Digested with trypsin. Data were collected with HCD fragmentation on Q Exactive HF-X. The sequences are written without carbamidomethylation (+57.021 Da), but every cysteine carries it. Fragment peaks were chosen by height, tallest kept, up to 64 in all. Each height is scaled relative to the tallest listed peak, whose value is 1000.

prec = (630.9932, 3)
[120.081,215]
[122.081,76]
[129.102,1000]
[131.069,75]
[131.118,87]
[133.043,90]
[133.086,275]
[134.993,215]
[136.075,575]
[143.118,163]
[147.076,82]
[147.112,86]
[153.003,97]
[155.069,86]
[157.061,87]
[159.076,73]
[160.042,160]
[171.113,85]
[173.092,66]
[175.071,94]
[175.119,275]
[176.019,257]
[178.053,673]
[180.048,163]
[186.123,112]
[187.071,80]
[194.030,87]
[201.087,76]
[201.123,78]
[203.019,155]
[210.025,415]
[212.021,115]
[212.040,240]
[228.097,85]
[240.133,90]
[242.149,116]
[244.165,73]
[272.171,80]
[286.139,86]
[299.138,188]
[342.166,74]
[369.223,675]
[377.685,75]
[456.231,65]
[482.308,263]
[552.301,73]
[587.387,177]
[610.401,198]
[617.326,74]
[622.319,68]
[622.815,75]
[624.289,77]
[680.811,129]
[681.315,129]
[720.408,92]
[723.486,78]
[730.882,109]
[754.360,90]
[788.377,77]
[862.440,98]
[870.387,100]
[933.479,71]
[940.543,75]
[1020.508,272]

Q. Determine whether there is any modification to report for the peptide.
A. Modifications to report: none.

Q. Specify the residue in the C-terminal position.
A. R (arginine).

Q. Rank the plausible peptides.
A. SSAGKDLEYGCLKIPPR, probability 99%

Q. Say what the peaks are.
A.
y1	175.119
y2	272.171
y3	369.223
y4	482.308
y5	610.401
y6	723.486
y8	940.543
y9²⁺	552.301
y12²⁺	730.882
b2	175.071
b8	788.377
b2-H2O	157.061
b3-H2O	228.097
a2	147.076
C(cam) immonium	133.043
Y immonium	136.075

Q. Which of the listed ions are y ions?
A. y1, y2, y3, y4, y5, y6, y8, y9 and y12.

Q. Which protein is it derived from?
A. Endoribonuclease Dicer (Dicer1, Q8R418), residues 1625 to 1641.